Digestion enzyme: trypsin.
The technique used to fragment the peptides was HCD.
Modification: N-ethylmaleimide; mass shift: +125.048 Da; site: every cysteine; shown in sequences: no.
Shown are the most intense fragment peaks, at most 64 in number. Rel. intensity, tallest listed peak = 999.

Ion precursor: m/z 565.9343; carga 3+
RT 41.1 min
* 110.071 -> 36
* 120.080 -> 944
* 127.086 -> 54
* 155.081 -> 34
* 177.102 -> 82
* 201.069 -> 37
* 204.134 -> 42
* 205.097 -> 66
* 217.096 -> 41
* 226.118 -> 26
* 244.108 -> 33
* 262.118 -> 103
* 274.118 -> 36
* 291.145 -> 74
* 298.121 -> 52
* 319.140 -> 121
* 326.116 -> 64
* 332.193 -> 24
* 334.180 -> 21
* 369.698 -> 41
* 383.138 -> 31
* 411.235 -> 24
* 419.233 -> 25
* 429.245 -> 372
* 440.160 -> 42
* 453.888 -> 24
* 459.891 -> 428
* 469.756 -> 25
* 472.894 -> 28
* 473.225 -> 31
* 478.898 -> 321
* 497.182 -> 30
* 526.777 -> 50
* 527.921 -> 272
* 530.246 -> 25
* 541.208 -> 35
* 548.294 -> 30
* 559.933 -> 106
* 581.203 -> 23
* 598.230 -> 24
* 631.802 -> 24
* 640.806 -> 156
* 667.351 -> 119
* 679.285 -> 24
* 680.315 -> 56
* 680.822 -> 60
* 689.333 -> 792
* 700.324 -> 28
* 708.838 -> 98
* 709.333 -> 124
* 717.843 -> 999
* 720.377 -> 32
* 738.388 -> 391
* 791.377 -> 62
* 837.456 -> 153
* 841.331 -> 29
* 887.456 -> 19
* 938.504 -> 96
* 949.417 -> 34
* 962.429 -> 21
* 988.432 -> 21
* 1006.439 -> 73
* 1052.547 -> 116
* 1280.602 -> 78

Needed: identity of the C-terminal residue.
Lysine [K].

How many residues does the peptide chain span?
Residue count: 16.

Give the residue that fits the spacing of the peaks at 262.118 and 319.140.
The step is 57.022; glycine (G) has residue mass 57.021 and matches it.

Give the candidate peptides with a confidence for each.
GGFGPCNTVATHPQGK
Posterior probability: 99%

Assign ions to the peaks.
imm. H = 110.071, imm. F = 120.080, int GP-CO = 127.086, int GP = 155.081, int GF-CO = 177.102, y(2) = 204.134, int GF = 205.097, int PQ = 226.118, b(3)-H2O = 244.108, b(3) = 262.118, a(4) = 291.145, int PC-CO = 298.121, b(4) = 319.140, int PC = 326.116, y(3) = 332.193, y(6)^2 = 334.180, y(7)^2 = 369.698, int GPC = 383.138, y(4)-H2O = 411.235, y(8)^2 = 419.233, y(4) = 429.245, int PCN = 440.160, y(9)^2 = 469.756, y(13)^3 = 478.898, int GPCN = 497.182, y(10)^2 = 526.777, y(14)^3 = 527.921, int PCNT = 541.208, prec-H2O^3 = 559.933, y(11)-H2O^2 = 631.802, y(11)^2 = 640.806, y(6) = 667.351, y(12)-NH3^2 = 680.822, y(12)^2 = 689.333, y(13)-H2O^2 = 708.838, y(13)-NH3^2 = 709.333, y(13)^2 = 717.843, y(7)-H2O = 720.377, y(7) = 738.388, y(14)^2 = 791.377, y(8) = 837.456, b(8)-H2O = 841.331, y(9) = 938.504, y(10) = 1052.547, y(11) = 1280.602